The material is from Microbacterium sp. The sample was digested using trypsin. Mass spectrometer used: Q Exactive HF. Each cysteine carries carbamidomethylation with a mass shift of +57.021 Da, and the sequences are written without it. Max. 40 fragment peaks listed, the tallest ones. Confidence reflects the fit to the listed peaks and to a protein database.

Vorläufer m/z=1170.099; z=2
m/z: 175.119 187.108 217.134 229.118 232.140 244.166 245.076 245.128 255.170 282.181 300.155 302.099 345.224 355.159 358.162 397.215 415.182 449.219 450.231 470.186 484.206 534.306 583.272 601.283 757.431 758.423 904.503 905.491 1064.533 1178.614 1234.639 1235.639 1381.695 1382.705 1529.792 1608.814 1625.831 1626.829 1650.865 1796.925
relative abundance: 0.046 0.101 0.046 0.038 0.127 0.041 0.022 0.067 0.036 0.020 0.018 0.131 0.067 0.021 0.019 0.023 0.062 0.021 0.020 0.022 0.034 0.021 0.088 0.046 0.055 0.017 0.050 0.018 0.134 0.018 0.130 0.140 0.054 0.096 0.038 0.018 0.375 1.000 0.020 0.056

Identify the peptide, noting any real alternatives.
SVLDEGLPFFGICFGNQLLGR
Conf.: confident, 99%

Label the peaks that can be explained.
y1 175.119
y2 232.140
y3 345.224
y7 757.431
y8 904.503
y9 1064.533
y11 1234.639
y12 1381.695
y14 1625.831
b2 187.108
b6 601.283
b3-H2O 282.181
b6-H2O 583.272
int EGL 300.155
int DEG 302.099
int LDE 358.162
int LDEG 415.182
int PFFG 449.219
y11 isotope 1235.639

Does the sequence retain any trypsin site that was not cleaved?
None present.